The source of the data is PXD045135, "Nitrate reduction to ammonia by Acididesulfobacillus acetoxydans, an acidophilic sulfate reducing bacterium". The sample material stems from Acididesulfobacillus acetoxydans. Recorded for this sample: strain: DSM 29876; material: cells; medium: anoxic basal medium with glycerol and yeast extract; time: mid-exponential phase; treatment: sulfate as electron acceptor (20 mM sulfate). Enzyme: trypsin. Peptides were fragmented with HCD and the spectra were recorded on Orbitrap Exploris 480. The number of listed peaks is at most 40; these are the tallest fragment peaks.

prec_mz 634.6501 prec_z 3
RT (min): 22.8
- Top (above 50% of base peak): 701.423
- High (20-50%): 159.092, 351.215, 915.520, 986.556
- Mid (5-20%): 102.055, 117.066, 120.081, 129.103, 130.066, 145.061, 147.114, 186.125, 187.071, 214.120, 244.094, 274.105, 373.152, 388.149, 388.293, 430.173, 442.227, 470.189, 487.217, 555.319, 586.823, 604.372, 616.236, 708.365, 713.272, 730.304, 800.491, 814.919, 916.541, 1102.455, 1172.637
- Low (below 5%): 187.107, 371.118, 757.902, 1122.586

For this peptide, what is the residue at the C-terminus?
K (lysine).

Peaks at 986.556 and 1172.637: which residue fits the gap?
The gap amounts to 186.081; the matching residue is tryptophan (W) at residue mass 186.079.

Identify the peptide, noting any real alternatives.
1. SGENVNEWADVPSEKLK 99%

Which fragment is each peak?
y6 (701.423); Imm-W (159.092); y6++ (351.215); y9 (986.556); y8 (915.520); b2 (145.061); Imm-E (102.055); y1-H2O (129.103); int. EN (244.094); y7 (800.491); b5 (487.217); y10 (1172.637); b7 (730.304); int. PSEKL (555.319); a2 (117.066); y12++ (708.365); b3 (274.105); b4 (388.149); y5 (604.372); int. NV (214.120); int. NEW (430.173); int. GE (187.071); b7-NH3 (713.272); b5-NH3 (470.189); b10 (1102.455); y1 (147.114); int. NV-CO (186.125); int. WAD (373.152); y10++ (586.823); y14++ (814.919); y3 (388.293); y13++ (757.902); b4-NH3 (371.118)

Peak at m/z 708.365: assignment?
The peak at m/z 708.365 belongs to y12++, i.e. the last 12 residues (NEWADVPSEKLK), charge 2+.

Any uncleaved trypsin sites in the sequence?
1 left uncut: after K15.